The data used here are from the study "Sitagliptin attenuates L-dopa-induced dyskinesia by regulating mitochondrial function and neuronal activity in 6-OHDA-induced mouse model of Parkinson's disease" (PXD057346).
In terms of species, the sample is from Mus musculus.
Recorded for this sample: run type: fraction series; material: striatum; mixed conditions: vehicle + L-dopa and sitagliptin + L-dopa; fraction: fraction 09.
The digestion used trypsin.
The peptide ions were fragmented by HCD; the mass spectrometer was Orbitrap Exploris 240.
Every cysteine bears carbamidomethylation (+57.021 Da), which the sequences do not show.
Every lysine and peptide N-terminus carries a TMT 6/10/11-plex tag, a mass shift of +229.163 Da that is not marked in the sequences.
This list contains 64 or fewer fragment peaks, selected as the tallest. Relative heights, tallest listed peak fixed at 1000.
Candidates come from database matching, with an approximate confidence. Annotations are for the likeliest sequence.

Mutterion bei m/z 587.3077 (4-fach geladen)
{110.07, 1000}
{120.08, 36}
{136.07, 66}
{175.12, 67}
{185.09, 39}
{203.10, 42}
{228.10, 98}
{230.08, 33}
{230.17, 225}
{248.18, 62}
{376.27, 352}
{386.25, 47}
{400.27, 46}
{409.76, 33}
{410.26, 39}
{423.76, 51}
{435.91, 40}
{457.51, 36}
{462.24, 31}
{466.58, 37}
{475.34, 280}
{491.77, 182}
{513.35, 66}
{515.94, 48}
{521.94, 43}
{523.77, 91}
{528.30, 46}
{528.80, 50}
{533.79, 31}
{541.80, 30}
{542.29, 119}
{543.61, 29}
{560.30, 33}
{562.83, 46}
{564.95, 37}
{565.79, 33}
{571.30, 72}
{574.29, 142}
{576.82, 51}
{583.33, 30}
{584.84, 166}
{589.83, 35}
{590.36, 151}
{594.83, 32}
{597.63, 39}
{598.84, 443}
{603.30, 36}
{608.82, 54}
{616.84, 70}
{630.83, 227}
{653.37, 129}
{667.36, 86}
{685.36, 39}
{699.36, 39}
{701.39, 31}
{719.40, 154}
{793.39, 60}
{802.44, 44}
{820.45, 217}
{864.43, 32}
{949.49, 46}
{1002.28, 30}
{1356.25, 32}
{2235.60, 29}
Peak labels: 376.27 is y(1)+ +K | 475.34 is y(2)+ +V | 590.36 is y(3)+ +D | 719.40 is y(4)+ +E | 820.45 is y(5)+ +T | 949.49 is y(6)+ +E | 400.27 is b(2)+ +LG | 513.35 is b(3)+ +L | 523.77 is b(7)++ | 574.29 is b(8)++ +T | 630.83 is b(9)++ +L | 699.36 is b(10)++ +H | 466.58 is b(10)+++ | 701.39 is y(4)-H2O+ | 802.44 is y(5)-H2O+ | 110.07 is Imm-H | 230.17 is intact tag
Ranking:
- LGLM(+15.99)RDDTLHETEDVK | 0.99
Molecular formula: C94[13C]8H170N24[15N]2O34S | Calculated monoisotopic mass: 2345.2303 Da | Precursor mass error: -12.2 ppm | Matched intensity: 52% | Cleavages seen: 11 of 15 | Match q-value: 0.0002 | Precursor neutral mass: 2345.202 Da